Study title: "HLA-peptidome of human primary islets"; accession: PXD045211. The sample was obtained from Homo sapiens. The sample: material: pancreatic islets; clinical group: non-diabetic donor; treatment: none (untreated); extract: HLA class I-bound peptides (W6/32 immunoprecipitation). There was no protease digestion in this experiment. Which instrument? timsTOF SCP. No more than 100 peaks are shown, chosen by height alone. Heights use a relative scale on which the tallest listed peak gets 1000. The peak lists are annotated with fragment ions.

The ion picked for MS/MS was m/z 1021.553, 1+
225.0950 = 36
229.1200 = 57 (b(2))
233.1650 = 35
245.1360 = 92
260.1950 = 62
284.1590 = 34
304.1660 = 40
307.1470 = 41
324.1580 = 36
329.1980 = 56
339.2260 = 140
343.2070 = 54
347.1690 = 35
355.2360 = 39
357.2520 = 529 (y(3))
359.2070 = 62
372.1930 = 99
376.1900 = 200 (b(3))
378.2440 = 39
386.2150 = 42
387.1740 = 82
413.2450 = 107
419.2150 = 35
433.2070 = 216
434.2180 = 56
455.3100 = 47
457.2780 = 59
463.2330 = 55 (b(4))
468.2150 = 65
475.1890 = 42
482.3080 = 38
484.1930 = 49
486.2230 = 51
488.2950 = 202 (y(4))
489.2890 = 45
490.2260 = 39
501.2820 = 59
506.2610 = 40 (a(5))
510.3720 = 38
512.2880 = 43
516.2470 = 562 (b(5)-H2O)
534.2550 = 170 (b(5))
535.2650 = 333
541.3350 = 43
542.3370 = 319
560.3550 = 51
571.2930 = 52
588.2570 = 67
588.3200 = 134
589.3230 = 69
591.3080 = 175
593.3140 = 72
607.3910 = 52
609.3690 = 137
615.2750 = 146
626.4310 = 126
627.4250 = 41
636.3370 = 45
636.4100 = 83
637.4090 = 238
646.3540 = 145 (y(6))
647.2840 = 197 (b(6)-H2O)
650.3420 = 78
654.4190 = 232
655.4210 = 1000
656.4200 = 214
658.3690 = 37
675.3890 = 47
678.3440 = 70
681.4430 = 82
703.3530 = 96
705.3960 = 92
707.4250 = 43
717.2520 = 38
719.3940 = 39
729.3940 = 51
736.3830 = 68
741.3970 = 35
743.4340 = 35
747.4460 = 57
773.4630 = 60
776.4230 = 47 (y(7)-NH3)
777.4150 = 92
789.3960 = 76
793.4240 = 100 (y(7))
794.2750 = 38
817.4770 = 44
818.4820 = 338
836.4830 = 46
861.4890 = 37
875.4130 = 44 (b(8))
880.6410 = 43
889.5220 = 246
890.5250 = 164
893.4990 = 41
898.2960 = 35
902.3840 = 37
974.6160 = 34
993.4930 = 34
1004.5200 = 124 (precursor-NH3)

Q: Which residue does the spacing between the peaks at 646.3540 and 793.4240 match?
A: Peak-to-peak difference 147.0700; matches phenylalanine (F), residue mass 147.0684.

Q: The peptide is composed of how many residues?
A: Residues: 9.

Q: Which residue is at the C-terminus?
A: Lysine, written K.

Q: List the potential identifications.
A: LDFSAMLPK
Est. probability: 0.90
Lower-ranked matches: LDFSAMPLK 0.05

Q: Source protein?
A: RNA-binding protein 44 (RBM44, Q6ZP01), residues 407 to 415.